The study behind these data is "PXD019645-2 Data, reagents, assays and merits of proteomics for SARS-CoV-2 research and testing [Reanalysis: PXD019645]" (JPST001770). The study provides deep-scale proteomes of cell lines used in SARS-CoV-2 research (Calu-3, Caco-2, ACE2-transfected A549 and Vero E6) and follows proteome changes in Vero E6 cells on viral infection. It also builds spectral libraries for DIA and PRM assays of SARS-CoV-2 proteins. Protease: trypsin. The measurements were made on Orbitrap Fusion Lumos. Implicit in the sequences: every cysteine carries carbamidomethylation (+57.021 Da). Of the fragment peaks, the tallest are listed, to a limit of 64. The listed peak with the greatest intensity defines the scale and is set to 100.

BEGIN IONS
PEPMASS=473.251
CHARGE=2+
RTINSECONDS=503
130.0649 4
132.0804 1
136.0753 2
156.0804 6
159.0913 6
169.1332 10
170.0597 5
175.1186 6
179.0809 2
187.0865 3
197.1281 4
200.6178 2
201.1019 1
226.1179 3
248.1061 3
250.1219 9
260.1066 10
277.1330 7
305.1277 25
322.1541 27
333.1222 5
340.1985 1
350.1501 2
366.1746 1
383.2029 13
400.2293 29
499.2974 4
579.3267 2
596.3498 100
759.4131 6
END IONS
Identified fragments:
175.1186 y(1)
400.2293 y(3)
499.2974 y(4)
596.3498 y(5)
759.4131 y(6)
350.1501 b(2)
383.2029 y(3)-17
579.3267 y(5)-17
322.1541 a(2)
169.1332 int(PV-28)
197.1281 int(PV)
226.1179 int(PQ)
136.0753 Y immonium
159.0913 W immonium
Assignment: WYPVPQR - 99%
Mods: none
Theoretical neutral mass: 944.4868 Da
Explained intensity: 72%
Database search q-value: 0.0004
Neutral mass: 944.487 Da
Residues whose order the peaks leave open: P5-Q6